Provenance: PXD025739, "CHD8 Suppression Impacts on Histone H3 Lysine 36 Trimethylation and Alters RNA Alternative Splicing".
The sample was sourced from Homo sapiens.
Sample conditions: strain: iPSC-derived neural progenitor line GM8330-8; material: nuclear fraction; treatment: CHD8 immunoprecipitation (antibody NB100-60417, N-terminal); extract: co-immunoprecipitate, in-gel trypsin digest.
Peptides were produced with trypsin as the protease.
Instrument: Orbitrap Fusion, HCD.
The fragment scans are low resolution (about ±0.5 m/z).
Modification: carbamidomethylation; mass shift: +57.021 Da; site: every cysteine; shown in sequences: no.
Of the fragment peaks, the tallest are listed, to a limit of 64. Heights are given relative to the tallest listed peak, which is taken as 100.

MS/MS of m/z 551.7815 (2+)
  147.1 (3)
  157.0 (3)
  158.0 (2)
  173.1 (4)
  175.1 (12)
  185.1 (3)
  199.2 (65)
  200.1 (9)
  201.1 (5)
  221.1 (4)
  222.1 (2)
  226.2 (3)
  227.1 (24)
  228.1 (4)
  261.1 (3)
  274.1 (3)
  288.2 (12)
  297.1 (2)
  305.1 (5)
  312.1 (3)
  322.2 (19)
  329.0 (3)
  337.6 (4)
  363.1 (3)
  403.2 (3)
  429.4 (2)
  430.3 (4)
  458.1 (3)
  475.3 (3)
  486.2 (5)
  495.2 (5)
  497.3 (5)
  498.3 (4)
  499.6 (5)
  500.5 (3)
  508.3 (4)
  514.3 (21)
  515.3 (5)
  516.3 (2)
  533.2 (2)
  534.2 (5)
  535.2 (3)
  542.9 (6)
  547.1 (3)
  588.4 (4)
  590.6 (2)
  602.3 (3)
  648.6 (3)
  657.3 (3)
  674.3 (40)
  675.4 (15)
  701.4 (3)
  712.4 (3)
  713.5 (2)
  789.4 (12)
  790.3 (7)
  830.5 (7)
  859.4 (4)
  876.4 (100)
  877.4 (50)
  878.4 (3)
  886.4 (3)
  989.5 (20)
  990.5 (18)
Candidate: ILSDCPELR
Match confidence: 99%
Formula: C46H79N13O16S; Monoisotopic mass: 1101.5488 Da; Bond coverage: 7 of 8; Measured neutral mass: 1101.548 Da
Fragment matches: y1 = 175.1; a2 = 199.2; b2 = 227.1; y2 = 288.2; y8(2+) = 495.2; y4-NH3 = 497.3; y4 = 514.3; y4 13C = 515.3; y5-NH3 = 657.3; y5 = 674.3; y5 13C = 675.4; y6 = 789.4; y6 13C = 790.3; y7-NH3 = 859.4; y7 = 876.4; y7 13C = 877.4; y8 = 989.5